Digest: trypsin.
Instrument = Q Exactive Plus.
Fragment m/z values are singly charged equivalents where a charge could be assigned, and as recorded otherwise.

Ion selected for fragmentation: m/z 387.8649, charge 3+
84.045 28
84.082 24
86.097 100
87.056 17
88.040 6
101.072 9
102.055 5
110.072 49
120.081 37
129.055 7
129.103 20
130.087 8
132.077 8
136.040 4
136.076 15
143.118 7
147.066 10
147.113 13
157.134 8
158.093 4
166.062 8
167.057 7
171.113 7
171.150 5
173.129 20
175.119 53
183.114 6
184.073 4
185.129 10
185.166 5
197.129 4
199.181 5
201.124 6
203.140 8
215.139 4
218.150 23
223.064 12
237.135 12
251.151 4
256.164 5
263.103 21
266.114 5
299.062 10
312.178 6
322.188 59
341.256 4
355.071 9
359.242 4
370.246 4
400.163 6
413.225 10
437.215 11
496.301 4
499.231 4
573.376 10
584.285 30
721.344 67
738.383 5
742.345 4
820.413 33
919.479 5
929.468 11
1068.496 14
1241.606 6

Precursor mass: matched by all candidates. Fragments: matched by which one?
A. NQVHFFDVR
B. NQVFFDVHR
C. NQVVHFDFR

C: NQVVHFDFR.

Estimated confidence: near certain
Annotation: [(84.045, "immonium Q-17"), (87.056, "a1"), (88.040, "immonium D"), (101.072, "immonium Q"), (110.072, "immonium H"), (120.081, "immonium F"), (158.093, "y1-17"), (175.119, "y1"), (322.188, "y2"), (400.163, "internal HFD"), (437.215, "y3"), (499.231, "internal VHFD"), (584.285, "y4"), (721.344, "y5"), (820.413, "y6"), (919.479, "y7")]